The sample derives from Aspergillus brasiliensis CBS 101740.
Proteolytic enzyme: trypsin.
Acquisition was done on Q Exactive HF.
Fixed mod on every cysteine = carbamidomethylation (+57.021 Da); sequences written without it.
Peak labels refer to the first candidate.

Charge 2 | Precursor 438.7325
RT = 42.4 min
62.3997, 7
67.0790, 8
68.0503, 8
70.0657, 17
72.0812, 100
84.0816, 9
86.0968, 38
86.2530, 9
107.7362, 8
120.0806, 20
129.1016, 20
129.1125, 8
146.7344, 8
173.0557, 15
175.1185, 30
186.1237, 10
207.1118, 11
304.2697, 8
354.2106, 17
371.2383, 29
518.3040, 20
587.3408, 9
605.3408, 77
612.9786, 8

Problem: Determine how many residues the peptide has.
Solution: The peptide is 8 residues long.

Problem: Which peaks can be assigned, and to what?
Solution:
70.0657	immonium P
72.0812	immonium V
120.0806	immonium F
129.1125	immonium R
173.0557	b(2)
175.1185	y(1)
354.2106	y(3)-NH3
371.2383	y(3)
518.3040	y(4)
605.3408	y(5)

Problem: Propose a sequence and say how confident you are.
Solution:
1. DGVSFPVR (firm)

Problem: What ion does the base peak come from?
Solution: m/z 72.0812 = immonium V; the immonium ion of valine.